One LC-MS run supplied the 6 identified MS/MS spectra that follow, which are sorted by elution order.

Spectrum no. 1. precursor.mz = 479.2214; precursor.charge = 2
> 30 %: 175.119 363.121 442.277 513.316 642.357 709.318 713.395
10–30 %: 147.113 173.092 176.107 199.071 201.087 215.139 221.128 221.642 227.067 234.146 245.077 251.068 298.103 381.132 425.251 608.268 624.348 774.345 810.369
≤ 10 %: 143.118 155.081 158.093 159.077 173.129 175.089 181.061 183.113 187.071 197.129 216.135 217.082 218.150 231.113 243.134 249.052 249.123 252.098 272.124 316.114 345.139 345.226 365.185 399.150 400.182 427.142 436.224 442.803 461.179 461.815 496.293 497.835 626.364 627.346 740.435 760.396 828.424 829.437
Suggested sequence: FTTGDAMSK (prob. 0.99)
Modified residues: none
Monoisotopic mass: 956.4273 Da
Precursor mass error: +1.0 ppm
Explained intensity: 18%
Order not fixed by the main ion series: G4-D5
Peak assignments:
709.32: y7
221.13: a2
147.11: y1
810.37: y8
234.15: y2
608.27: y6
436.22: y4
231.11: b2-H2O
216.14: y2-H2O
249.12: b2
365.19: y3
Apparently also in the isolation window: EDAEAPGIR, 2+, precursor 479.24. Ions: y1 175.12, b2 245.08, b3 316.11, y3 345.23, y4 442.28, y5 513.32, y6 642.36, y7 713.40, y8 828.42

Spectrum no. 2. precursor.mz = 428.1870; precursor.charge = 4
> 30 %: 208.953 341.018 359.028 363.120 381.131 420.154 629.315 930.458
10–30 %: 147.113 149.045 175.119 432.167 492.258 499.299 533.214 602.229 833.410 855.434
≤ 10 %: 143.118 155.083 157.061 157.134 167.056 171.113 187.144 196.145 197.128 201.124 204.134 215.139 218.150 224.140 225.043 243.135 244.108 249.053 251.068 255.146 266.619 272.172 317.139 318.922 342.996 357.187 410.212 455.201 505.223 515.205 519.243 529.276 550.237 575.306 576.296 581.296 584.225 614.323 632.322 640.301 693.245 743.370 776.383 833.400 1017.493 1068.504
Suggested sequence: RC[+57.0215]DTC[+57.0215]SPGFHGYPR (prob. 0.99)
Modified residues: carbamidomethylation on C2 and carbamidomethylation on C5
Monoisotopic mass: 1708.7198 Da
Precursor mass error: -0.6 ppm
Explained intensity: 23%
Order not fixed by the main ion series: R1-C2, G11-Y12
Peak assignments:
930.46: y8
629.32: y5
492.26: y4
175.12: y1
432.17: b3
833.41: y7
533.21: b4
1017.49: y9
272.17: y2
776.38: y6
317.14: b2
255.15: y2-NH3
455.20: int HGYP
505.22: int FHGY
515.21: b4-H2O
693.25: b5

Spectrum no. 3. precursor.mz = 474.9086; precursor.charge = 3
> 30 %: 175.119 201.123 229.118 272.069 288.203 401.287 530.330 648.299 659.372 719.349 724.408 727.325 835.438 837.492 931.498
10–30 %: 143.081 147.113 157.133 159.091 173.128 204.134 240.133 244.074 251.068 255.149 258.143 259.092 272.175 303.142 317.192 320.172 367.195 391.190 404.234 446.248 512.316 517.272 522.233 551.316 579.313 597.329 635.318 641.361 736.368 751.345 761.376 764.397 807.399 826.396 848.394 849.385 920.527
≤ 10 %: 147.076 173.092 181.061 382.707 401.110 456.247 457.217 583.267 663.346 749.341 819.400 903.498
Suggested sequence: EKEPIVGSTDYGK (prob. 0.90)
Modified residues: none
Monoisotopic mass: 1421.7038 Da
Precursor mass error: +0.1 ppm
Explained intensity: 11%
Order not fixed by the main ion series: E1-K2, E3-I5, G7-S8, T9-D10
Peak assignments:
727.33: y7
147.11: y1
826.40: y8
367.20: y3
240.13: b2-H2O
579.31: b5-H2O
204.13: y2
258.14: b2
597.33: b5
583.27: y5
Apparently also in the isolation window: EC[+57.0215]EEIIR, 2+, precursor 474.73. Ions: y1 175.12, y2 288.20, y3 401.29, y4 530.33, y5 659.37, y6 819.40

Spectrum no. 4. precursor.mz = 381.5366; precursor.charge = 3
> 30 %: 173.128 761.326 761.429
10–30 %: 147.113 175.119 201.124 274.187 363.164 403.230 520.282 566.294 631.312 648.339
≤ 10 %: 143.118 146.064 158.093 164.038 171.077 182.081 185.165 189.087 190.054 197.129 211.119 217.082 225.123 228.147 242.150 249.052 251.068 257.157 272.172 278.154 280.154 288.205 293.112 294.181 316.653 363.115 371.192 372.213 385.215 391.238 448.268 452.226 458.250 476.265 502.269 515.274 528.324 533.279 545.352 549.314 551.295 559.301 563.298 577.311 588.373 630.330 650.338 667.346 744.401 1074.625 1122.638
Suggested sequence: ARFTTYEVR (prob. 0.99)
Modified residues: none
Monoisotopic mass: 1141.5880 Da
Precursor mass error: -0.0 ppm
Explained intensity: 27%
Order not fixed by the main ion series: A1-R2, F3-T4
Peak assignments:
403.23: y3
175.12: y1
274.19: y2
566.29: y4
577.31: b5
458.25: b4-H2O
559.30: b5-H2O
385.22: y3-H2O
211.12: b2-NH3
476.27: b4
549.31: a5
228.15: b2
158.09: y1-NH3
257.16: y2-NH3
280.15: b5-H2O 2+
667.35: y5
448.27: a4

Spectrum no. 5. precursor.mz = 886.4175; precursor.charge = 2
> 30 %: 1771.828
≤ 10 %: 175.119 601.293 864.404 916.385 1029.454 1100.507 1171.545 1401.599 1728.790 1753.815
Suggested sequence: ITRDDAAIC[+57.0215]TTEYSR (prob. 0.90)
Modified residues: carbamidomethylation on C9
Monoisotopic mass: 1770.8207 Da
Precursor mass error: -0.1 ppm
Explained intensity: 92%
Order not fixed by the main ion series: I1-R3, A7-I8, C9-S14
Peak assignments:
1771.83: prec
1171.55: y10
601.29: b5
175.12: y1
916.39: y7
1401.60: y12
1100.51: y9

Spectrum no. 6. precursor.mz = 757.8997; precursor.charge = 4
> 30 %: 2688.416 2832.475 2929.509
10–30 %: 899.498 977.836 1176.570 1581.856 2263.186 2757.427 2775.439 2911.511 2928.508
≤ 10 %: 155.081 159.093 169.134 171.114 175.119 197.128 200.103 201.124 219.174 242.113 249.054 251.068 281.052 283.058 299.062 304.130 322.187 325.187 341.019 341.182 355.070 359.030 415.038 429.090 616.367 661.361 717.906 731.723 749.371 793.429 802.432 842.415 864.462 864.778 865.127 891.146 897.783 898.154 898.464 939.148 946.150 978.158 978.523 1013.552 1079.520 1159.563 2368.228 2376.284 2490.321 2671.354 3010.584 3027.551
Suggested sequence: VPGSPTNLANRQPDFISFGLVGGRPEFR (prob. 0.90)
Modified residues: none
Monoisotopic mass: 3027.5679 Da
Precursor mass error: +0.6 ppm
Explained intensity: 72%
Order not fixed by the main ion series: A9-D14, S17-E26
Peak assignments:
2832.48: y26
2688.42: y24
2929.51: y27
2775.44: y25
2757.43: y25-H2O
1581.86: y14
899.50: y8-H2O
2911.51: y27-H2O
2263.19: y20
242.11: int PGS
322.19: y2
155.08: int PG
2490.32: y22
2376.28: y21
169.13: a2
175.12: y1
2671.35: y24-NH3
197.13: b2
864.46: y23 3+
661.36: y12 2+
1013.55: y9-NH3
341.18: b4
171.11: int GL
749.37: b8-NH3
201.12: int IS
717.91: y13 2+

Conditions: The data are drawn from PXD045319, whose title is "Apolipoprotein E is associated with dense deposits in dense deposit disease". The sample analysed here came from Homo sapiens. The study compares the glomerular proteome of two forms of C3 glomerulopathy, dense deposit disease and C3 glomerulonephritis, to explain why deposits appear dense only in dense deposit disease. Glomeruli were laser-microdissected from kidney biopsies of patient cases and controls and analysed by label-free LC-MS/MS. Conditions of this sample: material: laser-microdissected glomeruli (FFPE kidney biopsy); clinical group: C3 glomerulonephritis. Digestion was done with trypsin.